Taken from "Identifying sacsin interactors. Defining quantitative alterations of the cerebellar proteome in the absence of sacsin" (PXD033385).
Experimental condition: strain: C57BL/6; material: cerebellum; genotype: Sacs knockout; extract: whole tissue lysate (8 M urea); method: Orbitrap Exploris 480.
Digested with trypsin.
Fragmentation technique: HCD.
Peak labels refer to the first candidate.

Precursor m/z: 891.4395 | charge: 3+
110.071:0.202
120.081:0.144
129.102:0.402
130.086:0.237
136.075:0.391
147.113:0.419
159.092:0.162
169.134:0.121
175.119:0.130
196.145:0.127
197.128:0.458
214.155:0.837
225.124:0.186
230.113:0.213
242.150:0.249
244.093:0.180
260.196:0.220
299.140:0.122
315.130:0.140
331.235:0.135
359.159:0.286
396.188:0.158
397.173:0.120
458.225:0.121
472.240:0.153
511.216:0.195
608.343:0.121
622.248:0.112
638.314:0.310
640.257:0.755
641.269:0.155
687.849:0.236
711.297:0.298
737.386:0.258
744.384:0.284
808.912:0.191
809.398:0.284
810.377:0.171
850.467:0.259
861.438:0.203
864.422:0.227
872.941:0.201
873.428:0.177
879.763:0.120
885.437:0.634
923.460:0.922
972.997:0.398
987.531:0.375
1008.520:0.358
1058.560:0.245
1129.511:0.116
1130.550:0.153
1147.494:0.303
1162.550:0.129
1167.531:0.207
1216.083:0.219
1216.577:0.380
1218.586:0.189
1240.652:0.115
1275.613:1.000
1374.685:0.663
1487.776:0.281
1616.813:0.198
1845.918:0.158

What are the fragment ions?
ion	m/z
y1	147.113
y2	260.196
y3	331.235
y5	608.343
y6	737.386
y7	850.467
y8	987.531
y9	1058.560
y10	1218.586
y11	1275.613
y11 2+	638.314
y12	1374.685
y12 2+	687.849
y13	1487.776
y13 2+	744.384
y14	1616.813
y14 2+	808.912
y15 2+	872.941
y16	1845.918
y16 2+	923.460
y17 2+	972.997
y18 2+	1008.520
y22 2+	1216.083
b2	242.150
y1-H2O	129.102
y1-NH3	130.086
y15-NH3 2+	864.422
b2-NH3	225.124
b4-H2O	396.188
b4-NH3	397.173
b5-NH3	511.216
b6-NH3	640.257
b7-NH3	711.297
b8-NH3	810.377
b11-H2O	1167.531
b21-H2O 2+	1162.550
a2	214.155
precursor-H2O 3+	885.437
internal TQ	230.113
internal NE	244.093
internal NEA	315.130
internal TQE	359.159
internal VTQE	458.225
internal TQEI	472.240
imm H	110.071
imm Y	136.075
y22 2+ iso1	1216.577

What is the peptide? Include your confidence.
QLGDNEAVTQEIVGC[Carbamidomethyl]AHLENYALK
P(correct): 0.99